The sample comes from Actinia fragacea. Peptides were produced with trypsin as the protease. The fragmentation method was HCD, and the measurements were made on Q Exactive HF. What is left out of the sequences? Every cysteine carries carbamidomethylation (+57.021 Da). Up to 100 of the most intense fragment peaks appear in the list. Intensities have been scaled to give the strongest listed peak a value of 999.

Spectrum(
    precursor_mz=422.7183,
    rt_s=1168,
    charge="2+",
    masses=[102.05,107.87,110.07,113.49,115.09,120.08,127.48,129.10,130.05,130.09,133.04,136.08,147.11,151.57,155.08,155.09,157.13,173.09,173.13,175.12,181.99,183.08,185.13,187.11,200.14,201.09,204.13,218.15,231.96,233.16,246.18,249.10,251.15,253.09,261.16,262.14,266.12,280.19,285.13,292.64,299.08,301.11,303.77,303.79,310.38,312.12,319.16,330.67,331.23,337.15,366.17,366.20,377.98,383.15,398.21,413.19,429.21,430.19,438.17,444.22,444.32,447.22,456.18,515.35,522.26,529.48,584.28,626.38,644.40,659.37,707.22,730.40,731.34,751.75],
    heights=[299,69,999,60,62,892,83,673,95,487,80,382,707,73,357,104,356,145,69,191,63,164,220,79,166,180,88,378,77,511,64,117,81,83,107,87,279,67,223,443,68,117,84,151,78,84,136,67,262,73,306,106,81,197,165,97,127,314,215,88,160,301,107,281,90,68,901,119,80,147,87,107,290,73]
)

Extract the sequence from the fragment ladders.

Neutral mass 843.422 Da (precursor m/z 422.7183, 2+).

y series, reading in from the C-terminus, initial value water plus a proton (19.018):
y1 147.11: +128.09 = K
y2 262.14: +115.03 = D
y3 319.16: +57.02 = G
y4 447.22: +128.06 = Q
y5 584.28: +137.06 = H
y6 731.34: +147.06 = F
Interval from the last y ion to the full peptide (MH+): 113.09 = L/I

The b-ion series, read from the N-terminus, with a start of 1.007 (one proton):
b2 261.16: +260.15 = a gap (could be F + L/I, in either order)
b3 398.21: +137.05 = H

The spectrum matches LFHQGDK, whose calculated mass is 843.424 Da. The steps do not tell L from I, so the letters chosen there are not shown by the ladders.

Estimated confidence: near certain, 99%
Marked peaks: 110.07: imm H; 120.08: imm F; 129.10: y(1)-H2O; 130.09: y(1)-NH3; 147.11: y(1); 233.16: a(2); 261.16: b(2); 262.14: y(2); 266.12: int HQ; 285.13: int FH; 292.64: y(5)^2+; 301.11: int QGD; 319.16: y(3); 366.17: y(6)^2+; 398.21: b(3); 413.19: int FHQ; 429.21: y(4)-H2O; 430.19: y(4)-NH3; 438.17: int HQGD; 447.22: y(4); 584.28: y(5); 731.34: y(6)